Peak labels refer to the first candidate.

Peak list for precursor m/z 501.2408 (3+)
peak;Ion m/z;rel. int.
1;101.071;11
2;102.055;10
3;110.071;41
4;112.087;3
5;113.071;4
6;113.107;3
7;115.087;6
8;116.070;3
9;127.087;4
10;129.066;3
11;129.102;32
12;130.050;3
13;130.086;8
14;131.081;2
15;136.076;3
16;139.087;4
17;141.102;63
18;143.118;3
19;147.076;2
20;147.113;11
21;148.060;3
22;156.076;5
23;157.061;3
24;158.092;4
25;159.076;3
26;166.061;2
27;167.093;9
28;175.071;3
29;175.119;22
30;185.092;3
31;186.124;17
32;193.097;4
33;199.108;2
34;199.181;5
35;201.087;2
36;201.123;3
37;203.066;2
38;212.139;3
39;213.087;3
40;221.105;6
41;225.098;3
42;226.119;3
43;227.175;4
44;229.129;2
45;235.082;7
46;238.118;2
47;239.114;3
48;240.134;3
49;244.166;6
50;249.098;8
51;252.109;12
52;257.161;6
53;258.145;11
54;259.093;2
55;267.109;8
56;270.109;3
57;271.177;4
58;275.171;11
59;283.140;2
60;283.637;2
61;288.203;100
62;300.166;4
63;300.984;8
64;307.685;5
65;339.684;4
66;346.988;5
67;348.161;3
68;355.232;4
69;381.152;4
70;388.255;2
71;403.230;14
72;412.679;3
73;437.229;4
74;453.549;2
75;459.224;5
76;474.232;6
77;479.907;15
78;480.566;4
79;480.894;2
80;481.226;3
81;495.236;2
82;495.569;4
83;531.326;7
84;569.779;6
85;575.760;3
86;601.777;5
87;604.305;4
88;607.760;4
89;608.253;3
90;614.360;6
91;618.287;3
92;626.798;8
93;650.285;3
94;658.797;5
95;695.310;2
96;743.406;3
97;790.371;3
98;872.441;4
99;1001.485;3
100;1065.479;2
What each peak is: 175.119 y1, 288.203 y2, 403.230 y3, 531.326 y4, 339.684 y5^2, 1065.479 y8, 601.777 y9^2, 658.797 y10^2, 186.124 b1, 300.166 b2, 437.229 b3, 283.637 b4^2, 695.310 b5, 348.161 b5^2, 412.679 b6^2, 607.760 b9^2, 158.092 y1-NH3, 271.177 y2-NH3, 257.161 y4-H2O^2, 614.360 y5-CH4SO, 307.685 y5-CH4SO^2, 743.406 y6-CH4SO, 790.371 y6-NH3, 872.441 y7-CH4SO, 1001.485 y8-CH4SO, 569.779 y9-CH4SO^2, 626.798 y10-CH4SO^2, 650.285 y10-NH3^2, 283.140 b2-NH3, 479.907 prec-CH4SO^3, 495.236 prec-H2O^3, 495.569 prec-NH3^3, 381.152 NHE internal, 102.055 immonium E, 110.071 immonium H, 112.087 immonium R-NH3
Candidates, best first: {"(+57.02)-KNHEEEM(+15.99)KDLR": "70%", "K(+57.02)NHEEEM(+15.99)KDLR": "20%"}
Protein: Keratin, type I cytoskeletal 10 (KRT10, P13645)
Residues: 285-295
Organism: Homo sapiens
Neutral mass: 1500.701 Da

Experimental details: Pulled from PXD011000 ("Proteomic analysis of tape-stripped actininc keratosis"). The biological source of the sample is Homo sapiens. Tape-stripped stratum corneum; RapiGest extraction with sonication and heating, TCEP reduction, iodoacetamide alkylation, trypsin digestion, Oasis HLB desalting; label-free LC-MS/MS on Q Exactive. The sample: material: skin stratum corneum (tape strip); clinical group: normal skin. Digestion: trypsin. Peptides were fragmented with HCD and the spectra were recorded on Q Exactive.